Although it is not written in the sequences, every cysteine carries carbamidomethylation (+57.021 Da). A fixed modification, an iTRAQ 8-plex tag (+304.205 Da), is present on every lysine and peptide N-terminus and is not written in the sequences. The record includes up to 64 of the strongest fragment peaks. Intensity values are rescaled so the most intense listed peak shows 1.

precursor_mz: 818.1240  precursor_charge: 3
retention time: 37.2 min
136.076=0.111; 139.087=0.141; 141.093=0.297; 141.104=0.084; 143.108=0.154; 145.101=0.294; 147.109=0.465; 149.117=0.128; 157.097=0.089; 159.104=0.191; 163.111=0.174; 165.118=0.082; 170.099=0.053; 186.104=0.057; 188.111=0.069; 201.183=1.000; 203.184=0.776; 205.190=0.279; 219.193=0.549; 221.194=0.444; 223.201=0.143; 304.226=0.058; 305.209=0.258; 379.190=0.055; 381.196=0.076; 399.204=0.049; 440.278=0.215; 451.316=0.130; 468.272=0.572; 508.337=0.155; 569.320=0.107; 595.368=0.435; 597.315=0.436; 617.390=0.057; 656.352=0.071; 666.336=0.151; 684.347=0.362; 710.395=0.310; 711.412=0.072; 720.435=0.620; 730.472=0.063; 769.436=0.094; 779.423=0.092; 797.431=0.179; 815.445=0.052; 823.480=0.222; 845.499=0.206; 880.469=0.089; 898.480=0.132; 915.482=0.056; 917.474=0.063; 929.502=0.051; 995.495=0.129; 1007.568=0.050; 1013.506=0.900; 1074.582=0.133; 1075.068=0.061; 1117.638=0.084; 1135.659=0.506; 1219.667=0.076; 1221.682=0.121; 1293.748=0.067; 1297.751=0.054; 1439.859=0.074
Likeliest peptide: YESLTDPSKLDSGK
Conf.: confident, 99%
PTMs: only the fixed ones
Molecular formula: C87[13C]21H178N25[15N]3O35
Calculated mass: 2451.3625 Da
Mass error: -5.0 ppm
Matched intensity: 47%
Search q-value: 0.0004
Neutral mass: 2451.350 Da
Identified fragments:
- 136.076: Y immonium
- 305.209: whole tag
- 440.278: a1
- 451.316: y1
- 468.272: b1
- 508.337: y2
- 569.320: a2
- 595.368: y3
- 597.315: b2
- 617.390: internal PSK
- 656.352: a3
- 666.336: b3-H2O
- 684.347: b3
- 710.395: y4
- 720.435: y8++
- 730.472: internal PSKL
- 769.436: y9-NH3++
- 779.423: b4-H2O
- 797.431: b4
- 815.445: b9++
- 823.480: y5
- 845.499: internal PSKLD
- 880.469: b5-H2O
- 898.480: b5
- 929.502: b11++
- 995.495: b6-H2O
- 1013.506: b6
- 1439.859: y8

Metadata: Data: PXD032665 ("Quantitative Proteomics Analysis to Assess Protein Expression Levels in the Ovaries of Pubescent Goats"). The sample was obtained from Capra hircus. Conditions of this sample: strain: Anhui white goat; material: ovary; itraq mix: prepubertal and pubertal ovaries. The protein sample was treated with trypsin for digestion. Data acquired on Q Exactive HF.